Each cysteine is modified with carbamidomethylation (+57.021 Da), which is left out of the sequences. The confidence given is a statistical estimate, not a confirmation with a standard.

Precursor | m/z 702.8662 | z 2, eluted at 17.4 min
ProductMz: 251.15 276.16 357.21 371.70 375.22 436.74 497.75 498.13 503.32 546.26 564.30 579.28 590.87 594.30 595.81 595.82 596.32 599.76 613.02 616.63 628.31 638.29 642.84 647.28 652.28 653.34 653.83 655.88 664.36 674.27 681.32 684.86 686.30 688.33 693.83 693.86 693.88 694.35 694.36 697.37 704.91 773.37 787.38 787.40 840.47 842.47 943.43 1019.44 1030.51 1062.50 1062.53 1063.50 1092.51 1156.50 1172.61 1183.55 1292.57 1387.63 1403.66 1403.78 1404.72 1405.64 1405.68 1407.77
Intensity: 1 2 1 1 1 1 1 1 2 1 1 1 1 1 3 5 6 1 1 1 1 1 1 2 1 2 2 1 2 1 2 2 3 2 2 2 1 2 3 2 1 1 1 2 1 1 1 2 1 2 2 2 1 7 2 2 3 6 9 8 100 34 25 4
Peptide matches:
1. VDKSDEVEKVEK 90%
Modifications: none
Elemental formula: C59H101N15O24
Share of listed intensity explained: 44%
Bond coverage: 7 of 11
Observed mass: 1403.718 Da
Marked peaks:
1404.72  precursor
694.36  precursor-H2O++ iso1
595.81  y_10++
693.86  precursor-H2O++
653.83  y_11++ iso1
1172.61  y_10-H2O
694.35  precursor-NH3++
1062.53  y_9
276.16  y_2
653.34  y_11++
503.32  y_4
773.37  b_7
1030.51  b_9
357.21  y_3-H2O
842.47  y_7-H2O
375.22  y_3

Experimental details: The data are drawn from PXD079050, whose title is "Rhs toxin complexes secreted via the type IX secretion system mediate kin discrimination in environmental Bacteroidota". The sample is from Chryseobacterium nematophagum. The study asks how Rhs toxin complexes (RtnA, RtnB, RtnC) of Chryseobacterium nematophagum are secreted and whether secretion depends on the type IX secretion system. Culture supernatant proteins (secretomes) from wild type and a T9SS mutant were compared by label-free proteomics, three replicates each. Sample conditions: material: culture supernatant (secreted proteins); time: overnight culture; extract: TCA precipitation. The protease used was trypsin. Analysis was carried out on timsTOF HT.